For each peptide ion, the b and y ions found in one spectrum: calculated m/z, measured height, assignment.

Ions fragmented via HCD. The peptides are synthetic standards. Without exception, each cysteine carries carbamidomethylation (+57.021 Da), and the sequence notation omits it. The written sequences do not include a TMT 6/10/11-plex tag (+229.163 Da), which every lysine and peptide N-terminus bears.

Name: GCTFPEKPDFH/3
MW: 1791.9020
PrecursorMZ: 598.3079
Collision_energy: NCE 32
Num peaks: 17
156.077 50 y1
303.145 31 y2
418.172 2 y3
436.745 6 y5++
515.225 21 y4
548.270 20 b3
549.793 10 y7++
623.327 2 y8++
639.849 69 b7++
688.376 2 b8++
695.338 17 b4
745.889 100 b9++
819.424 28 b10++
872.483 4 y5
921.434 7 b6
1001.525 2 y6
1098.578 6 y7

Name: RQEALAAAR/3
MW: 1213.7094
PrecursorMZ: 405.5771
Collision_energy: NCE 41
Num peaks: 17
175.119 100 y1
193.639 11 b1++
246.156 11 y2
317.193 24 y3
322.190 53 b3++
357.708 28 b4++
386.271 22 b1
388.230 68 y4
414.250 36 b5++
449.769 33 b6++
485.288 14 b7++
501.314 27 y5
572.352 20 y6
714.410 14 b4
827.494 11 b5
829.453 9 y8
898.531 8 b6

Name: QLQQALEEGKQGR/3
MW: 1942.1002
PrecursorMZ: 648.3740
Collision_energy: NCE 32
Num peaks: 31
175.119 32 y1
232.140 11 y2
358.229 78 b1
359.232 19 y4++
360.199 10 y3
387.743 100 y5++
452.264 75 y6++
471.313 52 b2
516.785 14 y7++
573.327 16 y8++
599.371 59 b3
608.846 18 y9++
672.875 18 y10++
717.457 2 y4
727.430 43 b4
736.905 29 y11++
774.478 22 y5
792.461 14 b10++
793.447 69 y12++
798.467 58 b5
856.491 9 b11++
885.002 49 b12++
903.521 15 y6
911.551 20 b6
1032.564 21 y7
1040.594 25 b7
1145.648 13 y8
1169.636 18 b8
1216.685 10 y9
1344.743 6 y10
1472.802 3 y11

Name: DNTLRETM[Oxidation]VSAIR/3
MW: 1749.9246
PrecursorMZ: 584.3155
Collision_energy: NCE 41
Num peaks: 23
175.119 100 y1
288.203 10 y2
345.197 31 b1
359.240 12 y3
415.240 32 b5++
446.272 30 y4
459.240 23 b2
479.761 7 b6++
530.285 13 b7++
545.341 25 y5
560.288 60 b3
603.803 8 b8++
646.853 1 y11++
653.337 3 b9++
673.372 28 b4
692.376 5 y6
696.853 10 b10++
703.875 2 y12++
788.914 1 b12++
793.424 2 y7
922.466 2 y8
958.516 2 b6
1059.563 2 b7

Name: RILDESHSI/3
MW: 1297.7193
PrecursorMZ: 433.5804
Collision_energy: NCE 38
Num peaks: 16
110.071 100 Imm-H
132.102 12 y1
193.639 5 b1++
219.134 14 y2
306.723 2 b3++
356.193 1 y3
364.237 59 b4++
386.271 3 b1
428.758 38 b5++
472.274 53 b6++
540.804 6 b7++
584.320 2 b8++
612.439 1 b3
727.466 8 b4
856.509 6 b5
943.541 6 b6

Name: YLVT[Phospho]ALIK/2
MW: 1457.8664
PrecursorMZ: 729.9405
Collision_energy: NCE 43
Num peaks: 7
376.276 70 y1
393.234 100 b1
489.360 31 y2
506.318 63 b2
602.444 16 y3
605.386 18 b3
673.481 17 y4

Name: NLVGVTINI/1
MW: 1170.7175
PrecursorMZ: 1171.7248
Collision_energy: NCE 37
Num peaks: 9
246.145 3 y2
344.213 91 b1
457.297 100 b2
556.366 60 b3
613.387 87 b4
712.456 38 b5
813.503 26 b6
926.587 2 b7
1040.630 2 b8

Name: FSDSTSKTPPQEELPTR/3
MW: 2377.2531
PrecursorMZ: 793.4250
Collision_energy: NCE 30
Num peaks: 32
175.119 19 y1
373.219 19 y3
377.239 14 b1
464.271 5 b2
485.254 7 y8++
486.303 40 y4
533.780 21 y9++
579.298 48 b3
606.337 31 b7++
615.346 16 y5
656.861 58 b8++
744.389 6 y6
762.933 6 y11++
767.377 7 b5
806.449 6 y12++
817.943 8 b11++
854.409 4 b6
856.973 3 y13++
872.447 5 y7
882.464 16 b12++
900.489 35 y14++
946.986 35 b13++
958.002 6 y15++
969.500 25 y8
1001.518 11 y16++
1003.528 13 b14++
1066.553 100 y9
1102.578 13 b16++
1167.600 16 y10
1211.667 6 b7
1312.715 10 b8
1524.858 2 y11

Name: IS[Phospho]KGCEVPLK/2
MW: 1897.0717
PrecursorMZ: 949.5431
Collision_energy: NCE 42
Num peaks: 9
343.254 15 b1
376.276 68 y1
489.360 7 y2
586.413 100 y3
685.481 15 y4
694.920 4 y8++
814.524 2 y5
974.554 2 y6
1031.576 7 y7

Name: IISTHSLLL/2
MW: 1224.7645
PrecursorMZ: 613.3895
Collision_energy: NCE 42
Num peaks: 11
132.102 1 y1
245.186 6 y2
343.254 20 b1
391.242 61 b5++
434.758 76 b6++
456.338 19 b2
491.300 3 b7++
543.370 32 b3
644.418 100 b4
781.477 5 b5
868.509 3 b6

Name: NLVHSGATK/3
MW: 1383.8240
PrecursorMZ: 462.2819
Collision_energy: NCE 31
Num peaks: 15
344.213 7 b1
347.216 43 b4++
376.276 16 y1
390.732 23 b5++
415.240 16 y6++
419.243 17 b6++
454.761 12 b7++
457.297 36 b2
477.323 32 y2
548.361 16 y3
556.366 100 b3
605.382 48 y4
692.414 64 y5
693.424 22 b4
829.473 6 y6